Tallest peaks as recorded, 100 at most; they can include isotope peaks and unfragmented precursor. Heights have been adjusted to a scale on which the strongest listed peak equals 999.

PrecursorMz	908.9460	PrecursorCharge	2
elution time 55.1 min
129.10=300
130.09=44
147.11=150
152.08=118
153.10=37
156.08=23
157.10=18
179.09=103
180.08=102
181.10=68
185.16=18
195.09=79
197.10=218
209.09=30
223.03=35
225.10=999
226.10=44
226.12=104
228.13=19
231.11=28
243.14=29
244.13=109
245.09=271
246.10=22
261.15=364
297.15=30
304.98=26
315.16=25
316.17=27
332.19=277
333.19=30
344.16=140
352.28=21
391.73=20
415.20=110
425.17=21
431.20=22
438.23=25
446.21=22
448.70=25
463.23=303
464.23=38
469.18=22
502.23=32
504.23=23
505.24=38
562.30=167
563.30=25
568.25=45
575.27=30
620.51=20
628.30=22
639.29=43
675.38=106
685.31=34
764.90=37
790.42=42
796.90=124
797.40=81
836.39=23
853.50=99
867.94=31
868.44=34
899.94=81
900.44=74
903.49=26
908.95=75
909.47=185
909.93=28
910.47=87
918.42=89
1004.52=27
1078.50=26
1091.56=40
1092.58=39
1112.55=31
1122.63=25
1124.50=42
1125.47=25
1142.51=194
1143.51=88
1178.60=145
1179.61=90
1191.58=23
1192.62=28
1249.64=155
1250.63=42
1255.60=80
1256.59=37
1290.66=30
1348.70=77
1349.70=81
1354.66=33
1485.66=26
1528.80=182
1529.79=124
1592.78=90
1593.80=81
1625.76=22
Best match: HSPM[Oxidation]VASSTLDIVMANK
Estimated probability: 0.99
Mods: oxidation on M4; Error: -4.7 ppm; Intensity explained: 76%; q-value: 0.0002; Protein: Ribonucleoside-diphosphate reductase large subunit (Rrm1, P07742); Position in protein: 112-128; Organism: Mus musculus; Neutral mass: 1815.877 Da; Order not fixed by the main ion series: H1-S2, P3-M4, S8-T9
What each peak is: 129.10 (y(1)-H2O); 130.09 (y(1)-NH3); 147.11 (y(1)); 197.10 (a(2)); 225.10 (b(2)); 231.11 (internal VM); 243.14 (y(2)-H2O); 244.13 (y(2)-NH3); 245.09 (internal PM[Oxidation]); 246.10 (internal PM[Oxidation] isotope); 261.15 (y(2)); 315.16 (y(3)-NH3); 332.19 (y(3)); 344.16 (internal PM[Oxidation]V); 415.20 (internal PM[Oxidation]VA); 446.21 (y(4)-NH3); 448.70 (b(9)-H2O++); 463.23 (y(4)); 464.23 (y(4) isotope); 469.18 (b(4)); 505.24 (b(10)-H2O++); 562.30 (y(5)); 563.30 (y(5) isotope); 568.25 (b(5)); 628.30 (b(12)++); 639.29 (b(6)); 675.38 (y(6)); 764.90 (y(15)-CH4SO++); 790.42 (y(7)); 796.90 (y(15)++); 797.40 (y(15)++ isotope); 899.94 (parent-H2O++); 900.44 (parent-H2O++ isotope); 903.49 (y(8)); 908.95 (parent++); 1078.50 (b(11)-CH4SO); 1091.56 (y(10)); 1124.50 (b(11)-H2O); 1142.51 (b(11)); 1143.51 (b(11) isotope); 1178.60 (y(11)); 1179.61 (y(11) isotope); 1249.64 (y(12)); 1250.63 (y(12) isotope); 1255.60 (b(12)); 1256.59 (b(12) isotope); 1290.66 (b(13)-CH4SO); 1348.70 (y(13)); 1349.70 (y(13) isotope); 1354.66 (b(13)); 1528.80 (y(15)-CH4SO); 1529.79 (y(15)-CH4SO isotope); 1592.78 (y(15)); 1593.80 (y(15) isotope)

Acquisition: The specimen is from Mus musculus. Conditions of this sample: material: male germ cells; fraction: fraction 4. The enzyme used for digestion was trypsin. Acquisition details: instrument Q Exactive HF, fragmentation HCD.